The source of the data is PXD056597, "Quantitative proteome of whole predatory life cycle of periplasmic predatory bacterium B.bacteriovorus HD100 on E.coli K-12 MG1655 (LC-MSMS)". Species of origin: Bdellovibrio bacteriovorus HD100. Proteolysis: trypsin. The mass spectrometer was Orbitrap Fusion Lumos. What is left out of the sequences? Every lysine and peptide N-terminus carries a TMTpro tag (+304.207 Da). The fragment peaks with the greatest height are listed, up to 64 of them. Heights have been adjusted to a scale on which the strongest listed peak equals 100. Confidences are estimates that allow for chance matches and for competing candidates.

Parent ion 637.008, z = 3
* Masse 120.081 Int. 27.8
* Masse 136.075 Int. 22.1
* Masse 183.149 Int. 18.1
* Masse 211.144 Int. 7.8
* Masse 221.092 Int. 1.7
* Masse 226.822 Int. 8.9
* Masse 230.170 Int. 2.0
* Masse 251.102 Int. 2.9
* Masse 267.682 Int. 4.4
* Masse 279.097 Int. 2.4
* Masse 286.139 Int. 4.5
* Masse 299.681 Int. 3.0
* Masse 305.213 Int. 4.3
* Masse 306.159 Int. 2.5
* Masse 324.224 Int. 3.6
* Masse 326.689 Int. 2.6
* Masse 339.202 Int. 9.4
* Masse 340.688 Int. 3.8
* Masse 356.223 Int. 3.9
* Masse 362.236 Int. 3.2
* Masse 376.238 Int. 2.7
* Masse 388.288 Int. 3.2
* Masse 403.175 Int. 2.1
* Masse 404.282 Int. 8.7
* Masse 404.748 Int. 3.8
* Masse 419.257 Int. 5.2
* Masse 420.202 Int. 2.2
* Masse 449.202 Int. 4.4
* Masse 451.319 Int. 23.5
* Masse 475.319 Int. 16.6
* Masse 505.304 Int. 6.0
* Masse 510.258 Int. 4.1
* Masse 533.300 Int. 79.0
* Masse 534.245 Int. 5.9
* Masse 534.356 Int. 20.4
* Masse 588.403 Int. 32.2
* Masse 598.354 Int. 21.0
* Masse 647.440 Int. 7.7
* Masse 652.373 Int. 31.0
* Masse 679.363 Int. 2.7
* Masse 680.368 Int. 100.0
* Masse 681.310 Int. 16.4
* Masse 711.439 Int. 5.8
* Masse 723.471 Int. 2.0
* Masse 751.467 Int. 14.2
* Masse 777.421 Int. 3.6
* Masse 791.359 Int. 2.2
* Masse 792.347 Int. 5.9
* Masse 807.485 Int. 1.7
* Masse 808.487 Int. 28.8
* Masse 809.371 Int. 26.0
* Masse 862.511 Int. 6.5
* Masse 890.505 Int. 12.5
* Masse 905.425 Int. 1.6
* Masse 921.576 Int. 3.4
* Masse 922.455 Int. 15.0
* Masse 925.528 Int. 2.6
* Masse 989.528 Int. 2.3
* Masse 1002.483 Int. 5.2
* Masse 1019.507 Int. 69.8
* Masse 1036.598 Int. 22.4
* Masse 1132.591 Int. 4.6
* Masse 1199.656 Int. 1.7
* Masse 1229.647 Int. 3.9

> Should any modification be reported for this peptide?
No reportable modification.

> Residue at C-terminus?
Arginine, symbol R.

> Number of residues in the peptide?
Number of residues: 14.

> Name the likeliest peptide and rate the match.
1) GGNFPLPLQFNNMR (99%)

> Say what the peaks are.
| m/z | ion |
|---|---|
| 306.16 | y2 |
| 420.20 | y3 |
| 534.25 | y4 |
| 681.31 | y5 |
| 809.37 | y6 |
| 922.46 | y7 |
| 1019.51 | y8 |
| 510.26 | y8^2 |
| 1132.59 | y9 |
| 1229.65 | y10 |
| 362.24 | b1 |
| 419.26 | b2 |
| 533.30 | b3 |
| 680.37 | b4 |
| 777.42 | b5 |
| 890.51 | b6 |
| 403.18 | y3-17 |
| 792.35 | y6-17 |
| 905.43 | y7-17 |
| 1002.48 | y8-17 |
| 505.30 | a3 |
| 652.37 | a4 |
| 862.51 | a6 |
| 183.15 | internal-PL-28 |
| 211.14 | internal-PL |
| 339.20 | internal-PLQ |
| 120.08 | immonium F |
| 305.21 | intact tag |
Likely co-fragmented peptide: VALYGIDYLM[Oxidation]K (3+, m/z 637.37): y1 451.32, b2 475.32, b3 588.40, y2 598.35, y3 711.44, b4 751.47, b5 808.49, b6 921.58, y5 989.53, b7 1036.60, b8 1199.66